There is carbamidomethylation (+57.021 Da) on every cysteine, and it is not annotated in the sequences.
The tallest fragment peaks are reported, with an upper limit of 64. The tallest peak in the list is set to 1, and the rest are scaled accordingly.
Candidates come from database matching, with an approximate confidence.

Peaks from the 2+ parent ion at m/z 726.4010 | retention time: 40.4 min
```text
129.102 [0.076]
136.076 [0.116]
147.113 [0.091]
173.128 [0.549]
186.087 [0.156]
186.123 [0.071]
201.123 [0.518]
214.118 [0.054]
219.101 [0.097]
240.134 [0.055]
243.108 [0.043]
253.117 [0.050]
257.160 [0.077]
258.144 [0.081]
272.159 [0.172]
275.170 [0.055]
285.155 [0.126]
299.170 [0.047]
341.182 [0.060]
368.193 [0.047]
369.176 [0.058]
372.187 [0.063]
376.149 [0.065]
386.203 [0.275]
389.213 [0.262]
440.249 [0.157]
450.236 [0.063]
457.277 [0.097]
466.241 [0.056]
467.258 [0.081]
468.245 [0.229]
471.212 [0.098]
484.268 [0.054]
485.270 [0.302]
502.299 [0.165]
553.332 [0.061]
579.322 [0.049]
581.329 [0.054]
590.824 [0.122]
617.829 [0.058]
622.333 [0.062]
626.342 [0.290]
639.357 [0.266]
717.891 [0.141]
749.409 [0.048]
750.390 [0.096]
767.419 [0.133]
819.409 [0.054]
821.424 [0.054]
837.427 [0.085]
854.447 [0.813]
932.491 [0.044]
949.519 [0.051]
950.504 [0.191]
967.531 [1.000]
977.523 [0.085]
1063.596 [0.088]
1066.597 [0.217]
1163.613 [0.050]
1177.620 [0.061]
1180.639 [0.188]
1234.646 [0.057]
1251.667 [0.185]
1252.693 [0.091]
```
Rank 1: SLANVLSQHLNQK, secure, 99%
PTMs: none; Formula: C62H106N20O20; Monoisotopic mass: 1450.7892 Da; Cleavages seen: 11 of 12; From protein: HLA class II histocompatibility antigen, DM beta chain (HLA-DMB, P28068); Protein's organism: Homo sapiens; Observed mass: 1450.787 Da; Order not fixed by the main ion series: S1-L2
Peak assignments: 129.102 -> y1-H2O, 147.113 -> y1, 173.128 -> a2, 186.087 -> int. AN, 186.123 -> int. NV-CO, 201.123 -> b2, 214.118 -> int. NV, 243.108 -> int. NQ, 257.160 -> y2-H2O, 258.144 -> y2-NH3, 272.159 -> b3, 275.170 -> y2, 285.155 -> int. ANV, 299.170 -> int. LAN, 368.193 -> b4-H2O, 369.176 -> b4-NH3, 372.187 -> y3-NH3, 386.203 -> b4, 389.213 -> y3, 457.277 -> a5, 466.241 -> int. LSQH, 467.258 -> b5-H2O, 468.245 -> b5-NH3, 484.268 -> y8++, 485.270 -> b5, 502.299 -> y4, 581.329 -> b6-NH3, 590.824 -> y10++, 617.829 -> y11-NH3++, 622.333 -> y5-NH3, 626.342 -> y11++, 639.357 -> y5, 717.891 -> precursor-NH3++, 750.390 -> y6-NH3, 767.419 -> y6, 837.427 -> y7-NH3, 854.447 -> y7, 932.491 -> b9-H2O, 949.519 -> y8-H2O, 950.504 -> b9, 967.531 -> y8, 1063.596 -> b10, 1066.597 -> y9, 1163.613 -> y10-NH3, 1177.620 -> b11, 1180.639 -> y10, 1234.646 -> y11-NH3, 1251.667 -> y11

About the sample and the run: Sample organism: Homo sapiens. MS2 fragmentation method: HCD.